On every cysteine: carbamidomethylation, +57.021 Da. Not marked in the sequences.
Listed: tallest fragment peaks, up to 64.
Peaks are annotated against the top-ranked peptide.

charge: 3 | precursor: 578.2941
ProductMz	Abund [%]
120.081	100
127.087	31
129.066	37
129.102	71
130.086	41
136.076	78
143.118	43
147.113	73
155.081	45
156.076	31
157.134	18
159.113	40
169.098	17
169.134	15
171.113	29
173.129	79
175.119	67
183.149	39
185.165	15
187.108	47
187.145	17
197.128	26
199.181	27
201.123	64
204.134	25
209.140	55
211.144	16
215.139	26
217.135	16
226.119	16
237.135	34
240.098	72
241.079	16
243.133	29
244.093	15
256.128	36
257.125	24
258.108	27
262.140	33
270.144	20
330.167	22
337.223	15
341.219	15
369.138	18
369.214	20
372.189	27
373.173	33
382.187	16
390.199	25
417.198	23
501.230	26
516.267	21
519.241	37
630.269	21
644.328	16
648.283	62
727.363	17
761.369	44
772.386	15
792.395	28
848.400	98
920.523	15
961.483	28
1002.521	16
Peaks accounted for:
147.113: y1
262.140: y2
390.199: y3
519.241: y4
648.283: y5
761.369: y6
848.400: y7
961.483: y8
187.108: b2
516.267: b5
644.328: b6
772.386: b7
129.102: y1-H2O
130.086: y1-NH3
372.189: y3-H2O
373.173: y3-NH3
501.230: y4-H2O
630.269: y5-H2O
169.098: b2-H2O
256.128: b3-H2O
369.214: b4-H2O
159.113: a2
330.167: internal SLE
417.198: internal SSLE
Top candidate: VSSLEQQLSLEEQDK
Conf.: near certain
Formula: C72H121N19O30 | Precursor error: +4.5 ppm | Matched intensity: 40% | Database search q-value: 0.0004 | Protein match: Non-muscle myosin heavy chain II (nmy-2, Q22869) | Protein positions: 1830-1844 | Taxon: Caenorhabditis elegans

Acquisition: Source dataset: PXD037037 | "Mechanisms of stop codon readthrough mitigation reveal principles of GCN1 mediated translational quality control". Species listed for the study: Caenorhabditis elegans and Homo sapiens. Digestion of the proteins employed trypsin. The instrument in this experiment was Q Exactive HF; ions were fragmented by HCD.